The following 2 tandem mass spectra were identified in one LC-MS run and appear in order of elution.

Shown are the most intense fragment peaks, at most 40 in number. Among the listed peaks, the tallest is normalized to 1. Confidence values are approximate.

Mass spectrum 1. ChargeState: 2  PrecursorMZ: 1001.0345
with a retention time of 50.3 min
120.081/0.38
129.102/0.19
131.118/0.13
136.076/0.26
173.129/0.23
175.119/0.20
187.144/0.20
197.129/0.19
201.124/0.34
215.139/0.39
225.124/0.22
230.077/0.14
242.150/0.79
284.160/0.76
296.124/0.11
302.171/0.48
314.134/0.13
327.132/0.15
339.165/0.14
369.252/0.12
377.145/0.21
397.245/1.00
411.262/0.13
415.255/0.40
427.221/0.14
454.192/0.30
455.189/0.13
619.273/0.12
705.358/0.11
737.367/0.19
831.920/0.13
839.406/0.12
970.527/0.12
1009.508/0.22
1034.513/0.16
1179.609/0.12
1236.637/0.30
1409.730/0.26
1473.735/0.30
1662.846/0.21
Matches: {"TVTLIPGDGIGPEISASVM(ox)K": 0.85}
Elemental formula: C87H149N21O30S | Error: +2.2 ppm | Taxon: Mus musculus
Assigned peaks: y10 at 1034.513, y15 at 1473.735, y15++ at 737.367, b2 +TV at 201.124, b3 +T at 302.171, b4 +L at 415.255, y1-H2O at 129.102, y10-CH4SO at 970.527, y15-CH4SO at 1409.730, b3-H2O at 284.160, b4-H2O at 397.245, a2 at 173.129, int GDG at 230.077, int PGDG at 327.132, int PEIS at 427.221

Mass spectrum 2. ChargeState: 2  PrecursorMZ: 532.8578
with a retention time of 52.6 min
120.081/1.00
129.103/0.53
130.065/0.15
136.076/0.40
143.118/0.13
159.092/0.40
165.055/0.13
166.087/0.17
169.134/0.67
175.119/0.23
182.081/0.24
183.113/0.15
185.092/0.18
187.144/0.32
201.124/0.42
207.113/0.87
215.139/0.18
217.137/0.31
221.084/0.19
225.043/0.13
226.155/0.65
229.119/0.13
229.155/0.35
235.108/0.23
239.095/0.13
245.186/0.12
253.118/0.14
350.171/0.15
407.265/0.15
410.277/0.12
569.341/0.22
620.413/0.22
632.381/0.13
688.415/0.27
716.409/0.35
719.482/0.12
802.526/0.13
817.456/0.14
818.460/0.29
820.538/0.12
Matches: {"KLAPPLVTLL": 0.85}
Elemental formula: C52H93N11O12 | Error: +0.5 ppm
Assigned peaks: y2 +LL at 245.186, b4 at 410.277, b6 +PL at 620.413, b7 +V at 719.482, b8-H2O at 802.526

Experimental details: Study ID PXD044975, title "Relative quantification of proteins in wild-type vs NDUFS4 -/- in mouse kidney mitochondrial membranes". Sample organism: Mus musculus. Experimental condition: material: kidney mitochondrial membranes; genotype: Ndufs4 knockout (-/-); health: Leigh syndrome model; time: age 4-5 weeks. enzyme=trypsin. Instrument: Q Exactive HF, HCD.